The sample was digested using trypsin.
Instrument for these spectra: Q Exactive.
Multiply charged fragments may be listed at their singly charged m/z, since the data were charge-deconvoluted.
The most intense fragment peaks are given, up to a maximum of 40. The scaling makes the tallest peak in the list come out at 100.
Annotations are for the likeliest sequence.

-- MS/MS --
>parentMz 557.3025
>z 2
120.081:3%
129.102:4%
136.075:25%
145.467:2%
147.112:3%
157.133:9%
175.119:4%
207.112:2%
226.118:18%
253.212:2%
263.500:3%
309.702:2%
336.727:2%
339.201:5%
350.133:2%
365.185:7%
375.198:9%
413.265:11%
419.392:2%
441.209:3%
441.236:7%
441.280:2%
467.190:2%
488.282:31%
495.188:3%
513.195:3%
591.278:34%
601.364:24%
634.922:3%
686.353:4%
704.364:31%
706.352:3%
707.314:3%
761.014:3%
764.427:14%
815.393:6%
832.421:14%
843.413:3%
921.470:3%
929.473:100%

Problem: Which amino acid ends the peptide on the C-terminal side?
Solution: K (lysine).

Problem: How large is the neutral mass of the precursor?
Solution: 1112.590 Da, which is the difference m/z − 1.00728 multiplied by 2.

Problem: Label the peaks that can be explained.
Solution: 129.102 y1-H2O, 147.112 y1, 157.133 a2, 226.118 int(PQ), 339.201 int(LPQ), 365.185 y3, 591.278 y5, 686.353 y6-H2O, 704.364 y6, 815.393 y7-NH3, 832.421 y7, 929.473 y8

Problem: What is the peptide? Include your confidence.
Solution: ALPQLPESMK (near certain, 99%)

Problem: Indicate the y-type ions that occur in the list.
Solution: y1, y3, y5, y6, y7 and y8.

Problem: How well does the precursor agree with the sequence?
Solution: Calculated m/z: 557.3023; error: +0.4 ppm.

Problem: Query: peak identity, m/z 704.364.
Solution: m/z 704.364 is identified as y6, representing the last 6 residues (LPESMK), charge 1+.